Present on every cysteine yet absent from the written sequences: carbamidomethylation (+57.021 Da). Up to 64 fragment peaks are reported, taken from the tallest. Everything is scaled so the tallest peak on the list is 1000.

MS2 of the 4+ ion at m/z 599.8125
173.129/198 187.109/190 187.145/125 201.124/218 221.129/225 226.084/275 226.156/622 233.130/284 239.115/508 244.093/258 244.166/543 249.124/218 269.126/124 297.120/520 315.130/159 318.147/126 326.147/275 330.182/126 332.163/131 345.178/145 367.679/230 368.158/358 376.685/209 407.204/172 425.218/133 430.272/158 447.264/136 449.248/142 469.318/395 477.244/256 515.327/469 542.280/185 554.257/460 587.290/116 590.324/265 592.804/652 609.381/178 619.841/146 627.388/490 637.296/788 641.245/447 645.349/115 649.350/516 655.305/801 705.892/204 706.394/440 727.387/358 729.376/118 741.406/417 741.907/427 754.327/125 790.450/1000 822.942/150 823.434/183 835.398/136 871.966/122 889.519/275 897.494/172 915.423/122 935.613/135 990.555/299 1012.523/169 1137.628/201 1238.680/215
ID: THSVETPYGSVTFTVYGTPKPK
Confidence: confident, 99%
Next best: -
Monoisotopic mass: 2395.2060 Da | Precursor error: +6.2 ppm | Explained intensity: 57% | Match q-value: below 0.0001
What each peak is: 244.166 is y2; 469.318 is y4; 627.388 is y6; 790.450 is y7; 889.519 is y8; 990.555 is y9; 1137.628 is y10; 1238.680 is y11; 619.841 is y11^2+; 741.406 is y14^2+; 822.942 is y15^2+; 239.115 is b2; 326.147 is b3; 425.218 is b4; 554.257 is b5; 655.305 is b6; 376.685 is b7^2+; 915.423 is b8; 226.156 is y2-18; 609.381 is y6-18; 407.204 is b4-18; 637.296 is b6-18; 367.679 is b7-18^2+; 173.129 is VT-28 internal; 187.109 is SV internal; 201.124 is VT internal; 221.129 is TF-28 internal; 249.124 is TF internal; 318.147 is PYG internal; 345.178 is GSVT internal; 741.907 is y14^2+ M+1

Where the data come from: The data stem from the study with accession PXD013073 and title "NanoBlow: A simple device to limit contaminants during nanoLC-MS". The material is from Mus musculus. Recorded for this sample: material: brain tryptic digest; dose: 100 ng peptide injected. Protein digestion was performed with trypsin. Mass spectrometer Q Exactive, fragmentation HCD.